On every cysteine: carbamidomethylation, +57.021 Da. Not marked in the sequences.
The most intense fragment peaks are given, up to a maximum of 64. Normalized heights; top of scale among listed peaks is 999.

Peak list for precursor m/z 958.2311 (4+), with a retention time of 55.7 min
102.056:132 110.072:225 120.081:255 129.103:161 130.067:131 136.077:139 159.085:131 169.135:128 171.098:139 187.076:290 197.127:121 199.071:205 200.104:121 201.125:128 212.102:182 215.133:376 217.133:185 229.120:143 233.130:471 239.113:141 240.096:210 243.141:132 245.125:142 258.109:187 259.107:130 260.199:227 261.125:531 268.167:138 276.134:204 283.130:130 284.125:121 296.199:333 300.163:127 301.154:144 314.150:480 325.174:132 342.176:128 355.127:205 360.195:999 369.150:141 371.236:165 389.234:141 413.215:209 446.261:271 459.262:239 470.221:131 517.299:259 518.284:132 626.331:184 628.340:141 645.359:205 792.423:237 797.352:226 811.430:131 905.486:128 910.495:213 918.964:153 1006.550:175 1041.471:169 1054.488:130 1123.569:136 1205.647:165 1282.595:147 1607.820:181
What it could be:
1. M(ox)LVVLLQANRDPDSGIDTAQVEQDAQTLFQAGELK [fairly confident, 90%]
PTMs: oxidation on M1 | Precursor mass error: -6.5 ppm | Intensity explained: 45% | Cleavages seen: 11 of 34 | Protein match: Annexin (ANXA5, G1TED6) | Residues whose order the peaks leave open: M1-L2, L5-D24, A25-Q26, T27-L28, L34-K35
Assignments: y2 = 260.199, y3 = 389.234, y4 = 446.261, y5 = 517.299, y6 = 645.359, y7 = 792.423, y9 = 1006.550, y11 = 1205.647, b2 = 261.125, b3 = 360.195, b4 = 459.262, y1-H2O = 129.103, y3-H2O = 371.236, y6-NH3 = 628.340, b2-CH4SO = 197.127, b15-H2O = 1607.820, b17-NH3^2 = 918.964, a2 = 233.130, AGE-H2O internal = 240.096, AGE internal = 258.109, PDSGI internal = 470.221, immonium E = 102.056, immonium F = 120.081

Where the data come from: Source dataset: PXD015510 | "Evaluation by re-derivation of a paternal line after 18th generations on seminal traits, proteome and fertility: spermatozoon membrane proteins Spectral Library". organism=Oryctolagus cuniculus cuniculus. Experimental condition: strain: paternal line R; material: spermatozoa. Proteins were cut into peptides with trypsin. Spectra were acquired on TripleTOF 5600.